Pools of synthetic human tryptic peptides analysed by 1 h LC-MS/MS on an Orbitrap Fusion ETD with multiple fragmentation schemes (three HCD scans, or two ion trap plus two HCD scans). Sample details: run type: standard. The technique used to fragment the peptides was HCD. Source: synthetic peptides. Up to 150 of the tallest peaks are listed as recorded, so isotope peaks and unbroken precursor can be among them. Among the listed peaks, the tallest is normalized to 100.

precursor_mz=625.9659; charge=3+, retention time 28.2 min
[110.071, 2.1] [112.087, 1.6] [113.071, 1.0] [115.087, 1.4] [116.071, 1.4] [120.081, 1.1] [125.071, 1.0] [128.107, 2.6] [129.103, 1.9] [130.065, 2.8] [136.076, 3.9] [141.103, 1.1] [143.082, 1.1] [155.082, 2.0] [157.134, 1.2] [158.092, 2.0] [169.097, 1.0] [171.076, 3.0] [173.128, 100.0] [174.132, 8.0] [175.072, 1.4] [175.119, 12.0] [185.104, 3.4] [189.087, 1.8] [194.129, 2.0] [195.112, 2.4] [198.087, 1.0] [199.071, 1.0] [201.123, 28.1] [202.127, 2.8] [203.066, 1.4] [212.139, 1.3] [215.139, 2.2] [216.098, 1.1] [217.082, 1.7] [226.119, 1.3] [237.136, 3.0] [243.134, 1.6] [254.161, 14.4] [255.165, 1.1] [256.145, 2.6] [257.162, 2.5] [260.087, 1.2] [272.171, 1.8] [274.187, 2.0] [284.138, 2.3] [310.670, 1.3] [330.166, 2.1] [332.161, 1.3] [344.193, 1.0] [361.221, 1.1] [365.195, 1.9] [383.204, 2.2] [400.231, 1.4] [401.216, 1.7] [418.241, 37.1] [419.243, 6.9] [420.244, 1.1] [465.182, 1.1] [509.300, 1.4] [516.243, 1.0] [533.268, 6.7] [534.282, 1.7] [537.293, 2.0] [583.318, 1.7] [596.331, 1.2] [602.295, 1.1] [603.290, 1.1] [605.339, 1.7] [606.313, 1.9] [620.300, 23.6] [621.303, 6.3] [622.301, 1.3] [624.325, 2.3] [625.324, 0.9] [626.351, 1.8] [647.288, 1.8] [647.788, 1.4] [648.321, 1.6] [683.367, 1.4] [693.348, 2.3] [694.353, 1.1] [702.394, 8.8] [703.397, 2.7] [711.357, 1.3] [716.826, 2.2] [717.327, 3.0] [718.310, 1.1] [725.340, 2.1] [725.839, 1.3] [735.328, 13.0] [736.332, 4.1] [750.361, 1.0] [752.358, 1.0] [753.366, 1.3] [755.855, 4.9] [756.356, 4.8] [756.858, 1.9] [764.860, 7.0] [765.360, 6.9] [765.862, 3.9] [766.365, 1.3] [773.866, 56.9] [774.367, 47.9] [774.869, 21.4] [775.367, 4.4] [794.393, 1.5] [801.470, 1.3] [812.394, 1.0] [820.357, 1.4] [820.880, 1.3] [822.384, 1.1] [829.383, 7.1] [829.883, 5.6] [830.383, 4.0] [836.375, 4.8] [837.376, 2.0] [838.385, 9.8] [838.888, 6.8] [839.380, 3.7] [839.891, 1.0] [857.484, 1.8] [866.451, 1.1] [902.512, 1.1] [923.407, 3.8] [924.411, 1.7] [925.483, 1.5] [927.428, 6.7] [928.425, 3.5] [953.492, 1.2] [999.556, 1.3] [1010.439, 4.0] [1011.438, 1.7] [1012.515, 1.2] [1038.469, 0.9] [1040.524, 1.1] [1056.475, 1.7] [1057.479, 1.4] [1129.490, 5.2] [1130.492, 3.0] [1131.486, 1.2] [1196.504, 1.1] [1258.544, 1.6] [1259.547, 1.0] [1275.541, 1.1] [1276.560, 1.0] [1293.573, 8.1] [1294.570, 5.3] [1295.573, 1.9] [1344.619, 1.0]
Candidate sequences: {"SLEPRPWSSTDSDGSVR": "99%"}
Mods: none
Elemental formula: C78H122N24O30
Monoisotopic mass: 1874.8759 Da
Precursor error: +0.0 ppm
Explained intensity: 80%
Bond coverage: 14 of 16
Marked peaks: 175.119 y1, 274.187 y2, 361.221 y3, 418.241 y4, 533.268 y5, 620.300 y6, 735.328 y7, 836.375 y8, 923.407 y9, 1010.439 y10, 1293.573 y12, 647.288 y12^2, 725.340 y13^2, 773.866 y14^2, 838.385 y15^2, 201.123 b2, 330.166 b3, 583.318 b5, 866.451 b7, 953.492 b8, 1040.524 b9, 158.092 y1-NH3, 257.162 y2-NH3, 344.193 y3-NH3, 400.231 y4-H2O, 401.216 y4-NH3, 516.243 y5-NH3, 602.295 y6-H2O, 716.826 y13-NH3^2, 764.860 y14-H2O^2, 829.383 y15-H2O^2, 173.128 a2, 925.483 a8, 1012.515 a9, 171.076 internal ST-H2O, 175.072 internal SS, 189.087 internal ST, 199.071 internal TD-H2O, 203.066 internal DS, 215.139 internal LE-CO, 217.082 internal TD, 243.134 internal LE, 254.161 internal PR, 256.145 internal PW-CO, 260.087 internal SDG, 284.138 internal PW, 365.195 internal EPR-H2O, 383.204 internal EPR, 537.293 internal PRPW, 624.325 internal PRPWS, 711.357 internal PRPWSS, 112.087 immonium R-NH3, 174.132 a2+i, 202.127 b2+i, 255.165 internal PR+i, 419.243 y4+i, 420.244 y4+2i, 621.303 y6+i, 622.301 y6+2i, 625.324 internal PRPWS+i, 647.788 y12^2+i, 717.327 y13-NH3^2+i, 725.839 y13^2+i, 736.332 y7+i, 765.360 y14-H2O^2+i, 765.862 y14-H2O^2+2i, 766.365 y14-H2O^2+3i, 774.367 y14^2+i, 774.869 y14^2+2i, 775.367 y14^2+3i, 829.883 y15-H2O^2+i, 830.383 y15-H2O^2+2i, 837.376 y8+i, 838.888 y15^2+i, 924.411 y9+i, 1011.438 y10+i, 1294.570 y12+i, 1295.573 y12+2i